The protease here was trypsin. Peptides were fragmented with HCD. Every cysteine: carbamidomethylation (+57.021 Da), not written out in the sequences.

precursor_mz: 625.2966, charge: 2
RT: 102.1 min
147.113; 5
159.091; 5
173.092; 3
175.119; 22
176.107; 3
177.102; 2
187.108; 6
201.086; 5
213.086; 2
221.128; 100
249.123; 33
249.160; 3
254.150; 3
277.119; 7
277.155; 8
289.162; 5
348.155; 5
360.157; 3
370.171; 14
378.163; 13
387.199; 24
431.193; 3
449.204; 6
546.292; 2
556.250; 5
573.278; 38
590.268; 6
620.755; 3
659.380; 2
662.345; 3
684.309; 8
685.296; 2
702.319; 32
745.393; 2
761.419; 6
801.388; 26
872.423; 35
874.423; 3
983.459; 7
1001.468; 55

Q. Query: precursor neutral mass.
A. From (m/z − 1.00728) × 2 we get 1248.579 Da.

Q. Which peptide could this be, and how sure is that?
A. TFEAVEWPDR
Confidence: high

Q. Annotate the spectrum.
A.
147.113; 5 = ?
159.091; 5 = imm(W)
173.092; 3 = internal EA-CO
175.119; 22 = y1
176.107; 3 = ?
177.102; 2 = ?
187.108; 6 = ?
201.086; 5 = internal EA
213.086; 2 = internal PD
221.128; 100 = a2
249.123; 33 = b2
249.160; 3 = ?
254.150; 3 = ?
277.119; 7 = internal FE
277.155; 8 = ?
289.162; 5 = ?
348.155; 5 = internal FEA
360.157; 3 = b3-H2O
370.171; 14 = y3-NH3
378.163; 13 = b3
387.199; 24 = y3
431.193; 3 = b4-H2O
449.204; 6 = b4
546.292; 2 = ?
556.250; 5 = y4-NH3
573.278; 38 = y4
590.268; 6 = ?
620.755; 3 = ?
659.380; 2 = ?
662.345; 3 = ?
684.309; 8 = y5-H2O
685.296; 2 = y5-NH3
702.319; 32 = y5
745.393; 2 = ?
761.419; 6 = ?
801.388; 26 = y6
872.423; 35 = y7
874.423; 3 = ?
983.459; 7 = y8-H2O
1001.468; 55 = y8